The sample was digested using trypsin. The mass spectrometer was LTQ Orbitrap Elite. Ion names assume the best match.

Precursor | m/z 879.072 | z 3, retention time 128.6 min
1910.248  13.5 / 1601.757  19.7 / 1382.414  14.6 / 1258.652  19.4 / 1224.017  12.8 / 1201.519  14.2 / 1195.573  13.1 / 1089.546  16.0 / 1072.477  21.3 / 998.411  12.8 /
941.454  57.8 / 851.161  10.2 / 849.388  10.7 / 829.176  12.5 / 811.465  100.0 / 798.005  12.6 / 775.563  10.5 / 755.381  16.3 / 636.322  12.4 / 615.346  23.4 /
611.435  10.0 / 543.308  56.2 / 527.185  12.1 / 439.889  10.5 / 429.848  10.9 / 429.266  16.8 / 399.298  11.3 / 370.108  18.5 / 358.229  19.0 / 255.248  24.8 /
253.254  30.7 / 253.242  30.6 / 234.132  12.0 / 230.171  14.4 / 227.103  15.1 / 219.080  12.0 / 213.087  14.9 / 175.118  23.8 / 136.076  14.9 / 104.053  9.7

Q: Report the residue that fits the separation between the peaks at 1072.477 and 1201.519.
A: It works out to 129.042, which fits glutamate (E) (residue mass 129.043).

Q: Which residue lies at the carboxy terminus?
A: Arginine [R].

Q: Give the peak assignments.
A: 175.118 y1, 615.346 y5, 811.465 y7, 1089.546 y9, 998.411 y17²⁺, 358.229 b1, 429.266 b2, 543.308 b3, 755.381 b5, 941.454 b7, 1072.477 b8, 1201.519 b9, 213.087 int PD, 227.103 int PE, 104.053 imm M, 136.076 imm Y, 230.171 tag ion

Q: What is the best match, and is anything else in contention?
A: [TMT6plex]-QANPDADMETEDYDPVPEITR
Confidence: 0.99
Other contenders: nothing close

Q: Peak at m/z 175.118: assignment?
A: m/z 175.118 = y1; the last residue (R), charge 1+.

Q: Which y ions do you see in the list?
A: y1, y5, y7, y9 and y17.

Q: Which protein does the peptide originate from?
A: Transitional endoplasmic reticulum ATPase (MGAL_10B073396, A0A8B6DJV9), residues 655 to 675.

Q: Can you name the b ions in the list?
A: b1, b2, b3, b5, b7, b8 and b9.